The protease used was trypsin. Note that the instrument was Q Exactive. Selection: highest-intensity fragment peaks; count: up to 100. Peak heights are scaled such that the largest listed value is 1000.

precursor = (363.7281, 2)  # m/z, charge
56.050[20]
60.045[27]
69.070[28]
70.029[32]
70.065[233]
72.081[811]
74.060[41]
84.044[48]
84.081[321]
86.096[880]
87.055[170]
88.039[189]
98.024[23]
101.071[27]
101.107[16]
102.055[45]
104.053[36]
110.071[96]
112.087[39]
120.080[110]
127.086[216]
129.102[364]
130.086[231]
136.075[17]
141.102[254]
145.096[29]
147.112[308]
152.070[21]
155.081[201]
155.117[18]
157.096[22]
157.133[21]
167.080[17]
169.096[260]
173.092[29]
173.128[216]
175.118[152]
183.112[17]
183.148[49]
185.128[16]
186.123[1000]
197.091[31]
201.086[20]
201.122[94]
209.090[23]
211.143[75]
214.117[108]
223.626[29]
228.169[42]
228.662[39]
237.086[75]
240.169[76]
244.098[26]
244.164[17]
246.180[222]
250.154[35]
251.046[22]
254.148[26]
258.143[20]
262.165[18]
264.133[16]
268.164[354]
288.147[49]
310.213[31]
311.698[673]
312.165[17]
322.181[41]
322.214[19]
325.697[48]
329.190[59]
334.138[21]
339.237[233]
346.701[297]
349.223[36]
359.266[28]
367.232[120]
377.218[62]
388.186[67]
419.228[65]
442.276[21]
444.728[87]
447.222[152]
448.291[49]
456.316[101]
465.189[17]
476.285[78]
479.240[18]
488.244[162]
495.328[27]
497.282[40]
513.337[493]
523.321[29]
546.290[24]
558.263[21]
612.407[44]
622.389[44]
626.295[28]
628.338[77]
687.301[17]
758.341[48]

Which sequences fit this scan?
NVGPLVK
Conf.: 99%

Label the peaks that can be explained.
147.112 -> y1, 246.180 -> y2, 359.266 -> y3, 456.316 -> y4, 228.662 -> y4^2, 513.337 -> y5, 612.407 -> y6, 214.117 -> b2, 129.102 -> y1-18, 130.086 -> y1-17, 228.169 -> y2-18, 197.091 -> b2-17, 87.055 -> a1, 186.123 -> a2, 127.086 -> internal GP-28, 155.081 -> internal GP, 157.096 -> internal VG, 183.148 -> internal PL-28, 211.143 -> internal PL, 254.148 -> internal VGP, 268.164 -> internal GPL, 310.213 -> internal PLV, 367.232 -> internal VGPL, 70.065 -> imm(P), 72.081 -> imm(V), 84.081 -> imm(K-17), 86.096 -> imm(L/I), 101.107 -> imm(K)

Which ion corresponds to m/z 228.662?
m/z 228.662 is labelled y4^2, which refers to the last 4 residues (PLVK), charge 2+.

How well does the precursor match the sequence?
Expected m/z 363.7291; deviation -2.6 ppm.

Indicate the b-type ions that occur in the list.
b2.

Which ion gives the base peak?
m/z 186.123, ion a2, the first 2 residues (NV), charge 1+, minus CO.